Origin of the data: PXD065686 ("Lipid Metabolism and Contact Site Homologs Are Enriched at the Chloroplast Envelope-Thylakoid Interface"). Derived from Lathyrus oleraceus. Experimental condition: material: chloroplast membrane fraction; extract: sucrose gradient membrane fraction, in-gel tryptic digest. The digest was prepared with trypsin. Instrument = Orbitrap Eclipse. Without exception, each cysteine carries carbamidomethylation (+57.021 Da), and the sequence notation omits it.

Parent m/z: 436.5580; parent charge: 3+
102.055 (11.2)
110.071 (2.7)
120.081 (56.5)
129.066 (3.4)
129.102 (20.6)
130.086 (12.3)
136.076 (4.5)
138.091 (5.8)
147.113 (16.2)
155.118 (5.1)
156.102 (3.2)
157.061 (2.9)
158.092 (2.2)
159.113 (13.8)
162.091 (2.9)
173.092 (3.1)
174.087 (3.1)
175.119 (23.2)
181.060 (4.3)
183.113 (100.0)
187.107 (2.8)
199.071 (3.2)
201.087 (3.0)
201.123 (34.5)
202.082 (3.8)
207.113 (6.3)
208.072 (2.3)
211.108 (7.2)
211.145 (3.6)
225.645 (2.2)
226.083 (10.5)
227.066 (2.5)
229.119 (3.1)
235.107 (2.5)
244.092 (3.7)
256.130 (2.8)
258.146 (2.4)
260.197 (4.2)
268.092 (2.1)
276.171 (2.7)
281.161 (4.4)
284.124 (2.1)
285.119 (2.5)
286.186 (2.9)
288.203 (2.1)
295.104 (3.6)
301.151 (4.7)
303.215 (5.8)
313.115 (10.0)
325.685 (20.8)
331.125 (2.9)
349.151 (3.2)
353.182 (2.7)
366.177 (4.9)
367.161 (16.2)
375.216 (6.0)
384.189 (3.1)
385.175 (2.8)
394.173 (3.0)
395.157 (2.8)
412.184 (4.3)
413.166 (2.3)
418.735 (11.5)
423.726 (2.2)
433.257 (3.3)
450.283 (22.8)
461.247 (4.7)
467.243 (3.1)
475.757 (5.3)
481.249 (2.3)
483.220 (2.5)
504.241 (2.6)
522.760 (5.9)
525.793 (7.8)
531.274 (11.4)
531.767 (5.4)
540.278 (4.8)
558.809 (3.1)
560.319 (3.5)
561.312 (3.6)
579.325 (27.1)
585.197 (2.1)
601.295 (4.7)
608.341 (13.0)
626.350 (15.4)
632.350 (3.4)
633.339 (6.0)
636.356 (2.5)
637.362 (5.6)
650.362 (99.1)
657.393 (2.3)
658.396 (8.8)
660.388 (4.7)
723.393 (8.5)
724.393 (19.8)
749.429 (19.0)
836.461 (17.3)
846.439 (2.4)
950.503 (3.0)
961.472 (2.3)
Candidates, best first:
1. EVENSVAEFKR	0.99
PTMs: none
Calculated monoisotopic mass: 1306.6517 Da
Precursor error: +0.3 ppm
Intensity explained: 55%
Bonds covered: 9 of 10
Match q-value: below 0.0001
Protein: peptidylprolyl isomerase (KIW84_020261, A0A9D5B8B1)
Protein's organism: Pisum sativum
Peak annotations: {"y5": 650.362, "immonium F": 120.081, "a2": 201.123, "y4": 579.325, "y1": 175.119, "y3": 450.283, "y5++": 325.685, "y6": 749.429, "y7": 836.461, "int SV-CO": 159.113, "y7++": 418.735, "y9-H2O++": 531.274, "a1": 102.055, "int EN-H2O": 226.083, "int ENS-H2O": 313.115, "b2-H2O": 211.108, "y6++": 375.216, "y5-NH3": 633.339, "y2": 303.215, "y9-NH3++": 531.767, "y8++": 475.757, "y9++": 540.278, "int NSV": 301.151, "y4-H2O++": 281.161, "int NS": 202.082, "int EN": 244.092, "y4-H2O": 561.312, "y5-H2O": 632.350, "y3-NH3": 433.257, "int NS-CO": 174.087, "int AE-CO": 173.092, "b2": 229.119, "y8-NH3++": 467.243, "int AE": 201.087, "y8": 950.503, "int ENS": 331.125, "y2-NH3": 286.186, "int SV": 187.107, "int FK": 276.171, "int SVA": 258.146, "y3++": 225.645, "y1-NH3": 158.092}